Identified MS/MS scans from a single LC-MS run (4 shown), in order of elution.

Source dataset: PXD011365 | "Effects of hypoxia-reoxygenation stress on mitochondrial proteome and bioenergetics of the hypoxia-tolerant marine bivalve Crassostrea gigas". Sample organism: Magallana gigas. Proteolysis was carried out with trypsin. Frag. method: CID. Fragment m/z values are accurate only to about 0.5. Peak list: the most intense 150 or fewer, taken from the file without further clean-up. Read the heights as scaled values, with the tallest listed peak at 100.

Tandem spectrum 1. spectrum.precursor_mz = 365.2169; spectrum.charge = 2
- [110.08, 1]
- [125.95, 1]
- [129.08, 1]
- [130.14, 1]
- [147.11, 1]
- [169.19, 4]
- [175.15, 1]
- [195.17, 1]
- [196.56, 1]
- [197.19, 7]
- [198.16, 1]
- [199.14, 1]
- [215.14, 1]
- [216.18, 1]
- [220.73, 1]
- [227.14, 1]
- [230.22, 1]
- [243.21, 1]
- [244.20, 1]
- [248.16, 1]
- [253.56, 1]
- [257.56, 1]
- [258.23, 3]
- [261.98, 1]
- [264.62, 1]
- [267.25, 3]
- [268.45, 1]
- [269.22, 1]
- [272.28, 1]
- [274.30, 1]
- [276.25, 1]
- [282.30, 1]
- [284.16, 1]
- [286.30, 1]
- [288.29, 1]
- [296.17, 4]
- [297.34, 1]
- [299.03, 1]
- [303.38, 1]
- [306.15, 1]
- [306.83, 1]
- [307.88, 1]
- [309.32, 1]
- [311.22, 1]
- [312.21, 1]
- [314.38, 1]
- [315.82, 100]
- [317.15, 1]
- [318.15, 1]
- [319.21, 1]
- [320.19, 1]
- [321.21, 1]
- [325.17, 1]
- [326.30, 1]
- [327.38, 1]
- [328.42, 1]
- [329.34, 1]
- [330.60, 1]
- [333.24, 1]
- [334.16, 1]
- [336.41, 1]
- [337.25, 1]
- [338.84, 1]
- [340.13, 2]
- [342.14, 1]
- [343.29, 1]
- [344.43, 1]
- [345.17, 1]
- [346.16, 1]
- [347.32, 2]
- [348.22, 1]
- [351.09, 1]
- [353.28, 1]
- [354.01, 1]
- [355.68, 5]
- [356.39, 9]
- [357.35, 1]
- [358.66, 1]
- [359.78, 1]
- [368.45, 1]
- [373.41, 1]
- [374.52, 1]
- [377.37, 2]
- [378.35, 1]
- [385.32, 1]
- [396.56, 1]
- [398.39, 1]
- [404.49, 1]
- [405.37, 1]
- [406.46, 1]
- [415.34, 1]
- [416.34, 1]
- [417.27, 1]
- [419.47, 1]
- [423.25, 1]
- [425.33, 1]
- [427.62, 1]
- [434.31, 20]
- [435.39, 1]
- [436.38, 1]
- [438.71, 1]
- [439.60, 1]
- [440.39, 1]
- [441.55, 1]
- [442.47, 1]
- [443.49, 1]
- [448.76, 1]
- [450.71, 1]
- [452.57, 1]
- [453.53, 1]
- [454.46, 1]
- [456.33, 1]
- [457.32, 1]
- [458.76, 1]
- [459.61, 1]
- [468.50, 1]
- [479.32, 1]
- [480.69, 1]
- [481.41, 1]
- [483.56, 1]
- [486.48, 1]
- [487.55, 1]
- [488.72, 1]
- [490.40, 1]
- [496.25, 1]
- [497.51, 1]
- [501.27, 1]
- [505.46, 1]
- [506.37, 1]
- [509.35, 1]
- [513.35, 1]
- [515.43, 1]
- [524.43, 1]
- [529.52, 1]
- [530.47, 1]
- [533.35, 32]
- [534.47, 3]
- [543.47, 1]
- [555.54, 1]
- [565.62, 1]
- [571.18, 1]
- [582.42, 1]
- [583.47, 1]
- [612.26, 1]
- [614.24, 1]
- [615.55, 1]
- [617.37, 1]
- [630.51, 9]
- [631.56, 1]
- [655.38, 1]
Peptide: VPVGTTR
Assignment confidence: firm, 99%
Cleavages seen: 4 of 6
Residues the ladder does not order: T5-R7
Peaks accounted for: 169.19 a2, 197.19 b2, 267.25 y5++, 296.17 b3, 315.82 y6++, 356.39 parent-H2O++, 377.37 y3, 378.35 y3 13C, 434.31 y4, 435.39 y4 13C, 533.35 y5, 534.47 y5 13C, 630.51 y6, 631.56 y6 13C

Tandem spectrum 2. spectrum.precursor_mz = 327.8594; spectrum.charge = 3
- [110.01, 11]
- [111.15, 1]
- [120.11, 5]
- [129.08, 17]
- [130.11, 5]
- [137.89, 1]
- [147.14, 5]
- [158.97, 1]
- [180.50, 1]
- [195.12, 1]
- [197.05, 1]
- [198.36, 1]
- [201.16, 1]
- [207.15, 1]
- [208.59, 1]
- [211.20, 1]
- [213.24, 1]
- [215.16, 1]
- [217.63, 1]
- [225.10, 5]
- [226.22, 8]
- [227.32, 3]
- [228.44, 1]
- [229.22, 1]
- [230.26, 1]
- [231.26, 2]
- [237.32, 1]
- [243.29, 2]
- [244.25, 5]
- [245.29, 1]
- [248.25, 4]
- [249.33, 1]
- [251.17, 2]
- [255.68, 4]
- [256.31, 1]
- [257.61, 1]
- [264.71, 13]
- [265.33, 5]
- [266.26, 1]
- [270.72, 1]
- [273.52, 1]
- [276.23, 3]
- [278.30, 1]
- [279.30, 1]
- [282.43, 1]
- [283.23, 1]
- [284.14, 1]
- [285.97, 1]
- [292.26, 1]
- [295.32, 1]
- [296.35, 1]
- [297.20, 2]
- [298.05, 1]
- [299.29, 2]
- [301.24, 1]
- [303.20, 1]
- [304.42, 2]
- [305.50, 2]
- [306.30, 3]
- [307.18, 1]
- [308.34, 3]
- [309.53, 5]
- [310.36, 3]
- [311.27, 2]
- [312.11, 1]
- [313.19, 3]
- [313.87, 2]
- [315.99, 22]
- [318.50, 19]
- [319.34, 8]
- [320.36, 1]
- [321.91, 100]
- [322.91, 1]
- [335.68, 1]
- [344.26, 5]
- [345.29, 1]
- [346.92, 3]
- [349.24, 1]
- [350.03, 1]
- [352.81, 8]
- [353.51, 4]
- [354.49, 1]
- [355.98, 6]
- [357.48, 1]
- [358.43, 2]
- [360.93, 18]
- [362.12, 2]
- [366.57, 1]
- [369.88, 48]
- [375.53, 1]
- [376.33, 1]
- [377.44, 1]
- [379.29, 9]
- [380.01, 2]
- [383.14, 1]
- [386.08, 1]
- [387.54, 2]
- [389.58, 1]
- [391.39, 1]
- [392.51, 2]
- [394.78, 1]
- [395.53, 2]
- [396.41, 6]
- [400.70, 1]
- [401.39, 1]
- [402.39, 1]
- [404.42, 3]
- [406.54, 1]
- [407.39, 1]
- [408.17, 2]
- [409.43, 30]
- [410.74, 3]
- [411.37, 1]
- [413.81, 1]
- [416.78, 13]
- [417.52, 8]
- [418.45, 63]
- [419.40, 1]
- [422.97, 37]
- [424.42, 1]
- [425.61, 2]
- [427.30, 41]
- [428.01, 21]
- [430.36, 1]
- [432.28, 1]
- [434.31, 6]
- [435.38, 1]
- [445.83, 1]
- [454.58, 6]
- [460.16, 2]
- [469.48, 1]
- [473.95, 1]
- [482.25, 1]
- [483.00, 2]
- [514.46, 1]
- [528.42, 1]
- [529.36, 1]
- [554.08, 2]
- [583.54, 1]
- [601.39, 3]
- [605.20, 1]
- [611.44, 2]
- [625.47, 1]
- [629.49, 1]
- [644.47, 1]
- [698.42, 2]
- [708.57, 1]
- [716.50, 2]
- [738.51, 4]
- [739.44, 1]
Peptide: HSFRPLPK
Assignment confidence: firm, 99%
Cleavages seen: 5 of 7
Residues the ladder does not order: F3-R4, P5-L6
Peaks accounted for: 110.01 immonium H, 120.11 immonium F, 129.08 y1-H2O, 147.14 y1, 225.10 b2, 244.25 y2, 264.71 b4++, 321.91 parent-H2O+++, 344.26 a3, 360.93 b6-H2O++, 369.88 b6++, 379.29 y6++, 409.43 b7-H2O++, 418.45 b7++, 422.97 y7++, 738.51 b6, 739.44 b6 13C

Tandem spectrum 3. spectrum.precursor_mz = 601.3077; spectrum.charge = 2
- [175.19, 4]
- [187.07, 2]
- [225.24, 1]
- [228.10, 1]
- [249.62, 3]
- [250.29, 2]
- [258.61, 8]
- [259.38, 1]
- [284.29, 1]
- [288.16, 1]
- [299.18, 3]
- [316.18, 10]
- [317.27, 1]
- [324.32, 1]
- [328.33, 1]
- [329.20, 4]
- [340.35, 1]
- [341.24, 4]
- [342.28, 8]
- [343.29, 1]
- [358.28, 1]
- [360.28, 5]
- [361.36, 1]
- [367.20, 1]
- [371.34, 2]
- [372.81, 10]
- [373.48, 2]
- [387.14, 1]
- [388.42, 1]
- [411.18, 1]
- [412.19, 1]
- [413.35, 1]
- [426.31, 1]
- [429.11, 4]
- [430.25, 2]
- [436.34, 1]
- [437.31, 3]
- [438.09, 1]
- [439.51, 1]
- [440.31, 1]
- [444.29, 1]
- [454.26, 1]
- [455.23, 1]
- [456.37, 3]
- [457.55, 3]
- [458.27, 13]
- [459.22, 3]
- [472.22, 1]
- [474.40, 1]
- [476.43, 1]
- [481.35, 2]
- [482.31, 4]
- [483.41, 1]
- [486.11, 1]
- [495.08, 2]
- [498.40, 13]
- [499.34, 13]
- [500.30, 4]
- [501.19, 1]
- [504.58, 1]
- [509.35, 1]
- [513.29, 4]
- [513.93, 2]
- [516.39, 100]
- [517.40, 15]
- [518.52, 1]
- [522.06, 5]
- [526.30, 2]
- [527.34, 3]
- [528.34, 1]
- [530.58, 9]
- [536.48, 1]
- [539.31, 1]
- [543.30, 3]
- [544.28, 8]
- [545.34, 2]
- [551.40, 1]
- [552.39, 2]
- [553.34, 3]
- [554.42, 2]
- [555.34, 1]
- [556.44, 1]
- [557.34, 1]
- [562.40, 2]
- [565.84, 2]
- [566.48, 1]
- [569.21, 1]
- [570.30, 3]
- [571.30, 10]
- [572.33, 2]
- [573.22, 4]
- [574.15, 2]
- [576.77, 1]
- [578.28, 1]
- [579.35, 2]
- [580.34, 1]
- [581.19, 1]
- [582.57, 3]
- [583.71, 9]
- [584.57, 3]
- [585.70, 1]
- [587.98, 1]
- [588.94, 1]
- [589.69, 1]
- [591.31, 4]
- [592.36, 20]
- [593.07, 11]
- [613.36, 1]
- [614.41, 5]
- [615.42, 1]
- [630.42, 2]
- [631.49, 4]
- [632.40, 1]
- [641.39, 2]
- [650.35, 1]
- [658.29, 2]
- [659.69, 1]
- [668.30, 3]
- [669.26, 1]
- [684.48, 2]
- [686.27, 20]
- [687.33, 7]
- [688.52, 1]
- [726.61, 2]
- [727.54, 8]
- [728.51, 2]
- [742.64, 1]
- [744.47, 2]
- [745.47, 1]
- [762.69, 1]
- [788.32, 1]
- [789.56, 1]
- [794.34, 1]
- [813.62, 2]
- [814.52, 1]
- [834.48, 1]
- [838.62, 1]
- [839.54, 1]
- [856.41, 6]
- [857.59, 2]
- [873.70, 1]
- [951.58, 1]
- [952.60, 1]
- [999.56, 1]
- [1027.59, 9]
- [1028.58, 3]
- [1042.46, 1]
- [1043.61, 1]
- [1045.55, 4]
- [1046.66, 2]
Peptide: AAWEIDQGRR
Assignment confidence: firm, 99%
Cleavages seen: 6 of 9
Residues the ladder does not order: Q7-R9
Peaks accounted for: 175.19 y1, 316.18 y5++, 329.20 b3, 371.34 y3-NH3, 372.81 y6++, 437.31 y7++, 458.27 b4, 459.22 b4 13C, 498.40 y4-H2O, 499.34 y4-NH3, 500.30 y4-NH3 13C, 516.39 y4, 517.40 y4 13C, 530.58 y8++, 553.34 b5-H2O, 571.30 b5, 572.33 b5 13C, 592.36 parent-H2O++, 614.41 y5-NH3, 615.42 y5-NH3 13C, 631.49 y5, 632.40 y5 13C, 668.30 b6-H2O, 669.26 b6-H2O 13C, 686.27 b6, 687.33 b6 13C, 727.54 y6-NH3, 728.51 y6-NH3 13C, 856.41 y7-NH3, 857.59 y7-NH3 13C, 1027.59 b9, 1028.58 b9 13C

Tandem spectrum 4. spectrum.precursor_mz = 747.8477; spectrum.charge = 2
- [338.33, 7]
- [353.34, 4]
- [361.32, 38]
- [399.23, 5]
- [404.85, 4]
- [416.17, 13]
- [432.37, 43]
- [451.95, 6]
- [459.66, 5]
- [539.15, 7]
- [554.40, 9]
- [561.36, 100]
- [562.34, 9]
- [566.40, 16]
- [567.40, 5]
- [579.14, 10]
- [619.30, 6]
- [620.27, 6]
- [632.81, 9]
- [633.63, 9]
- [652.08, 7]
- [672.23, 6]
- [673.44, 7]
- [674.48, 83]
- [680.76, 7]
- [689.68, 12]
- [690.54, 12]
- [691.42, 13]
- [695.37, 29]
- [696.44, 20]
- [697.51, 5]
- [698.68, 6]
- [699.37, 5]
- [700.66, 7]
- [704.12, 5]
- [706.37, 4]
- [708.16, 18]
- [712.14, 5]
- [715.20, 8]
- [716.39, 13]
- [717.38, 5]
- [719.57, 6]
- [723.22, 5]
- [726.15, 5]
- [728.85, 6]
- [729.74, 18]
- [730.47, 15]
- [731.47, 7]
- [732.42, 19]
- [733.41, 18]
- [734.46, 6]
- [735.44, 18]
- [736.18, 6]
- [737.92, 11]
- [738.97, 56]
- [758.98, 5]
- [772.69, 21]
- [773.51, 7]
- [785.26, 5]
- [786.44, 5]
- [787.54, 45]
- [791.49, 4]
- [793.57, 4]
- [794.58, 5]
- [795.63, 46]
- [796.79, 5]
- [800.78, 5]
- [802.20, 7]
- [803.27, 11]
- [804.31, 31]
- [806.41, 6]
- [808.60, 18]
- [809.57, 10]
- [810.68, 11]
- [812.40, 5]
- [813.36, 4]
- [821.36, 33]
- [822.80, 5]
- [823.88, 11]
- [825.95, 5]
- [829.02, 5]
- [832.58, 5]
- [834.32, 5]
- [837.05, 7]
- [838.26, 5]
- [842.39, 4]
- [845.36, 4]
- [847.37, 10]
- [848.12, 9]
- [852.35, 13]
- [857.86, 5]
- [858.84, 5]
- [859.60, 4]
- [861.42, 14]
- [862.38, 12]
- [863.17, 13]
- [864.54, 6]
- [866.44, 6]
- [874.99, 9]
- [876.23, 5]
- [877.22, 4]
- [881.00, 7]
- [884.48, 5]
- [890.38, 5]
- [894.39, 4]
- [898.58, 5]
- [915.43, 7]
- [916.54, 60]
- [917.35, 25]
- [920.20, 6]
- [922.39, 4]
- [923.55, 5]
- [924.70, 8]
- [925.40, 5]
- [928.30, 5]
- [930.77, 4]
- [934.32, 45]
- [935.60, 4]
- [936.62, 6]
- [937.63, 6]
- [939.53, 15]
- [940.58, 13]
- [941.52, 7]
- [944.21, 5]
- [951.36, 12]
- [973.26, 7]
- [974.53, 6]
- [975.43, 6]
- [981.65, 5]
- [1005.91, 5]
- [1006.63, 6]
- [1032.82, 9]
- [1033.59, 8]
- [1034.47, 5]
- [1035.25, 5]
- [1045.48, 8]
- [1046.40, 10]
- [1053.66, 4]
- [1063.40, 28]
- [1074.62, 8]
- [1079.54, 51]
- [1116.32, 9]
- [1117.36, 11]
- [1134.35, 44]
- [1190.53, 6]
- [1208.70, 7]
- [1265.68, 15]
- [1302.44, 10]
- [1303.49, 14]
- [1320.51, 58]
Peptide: DNGEYEIIEAWR
Assignment confidence: firm, 99%
Cleavages seen: 11 of 11
Species: Magallana gigas
Residues the ladder does not order: none
Peaks accounted for: 361.32 y2, 399.23 b4-NH3, 416.17 b4, 432.37 y3, 561.36 y4, 579.14 b5, 674.48 y5, 690.54 y11++, 708.16 b6, 738.97 parent-H2O++, 787.54 y6, 803.27 b7-H2O, 804.31 b7-NH3, 821.36 b7, 898.58 y7-H2O, 916.54 y7, 917.35 y7 13C, 934.32 b8, 1045.48 b9-H2O, 1046.40 b9-NH3, 1063.40 b9, 1079.54 y8, 1134.35 b10, 1208.70 y9, 1265.68 y10, 1302.44 b11-H2O, 1303.49 b11-NH3, 1320.51 b11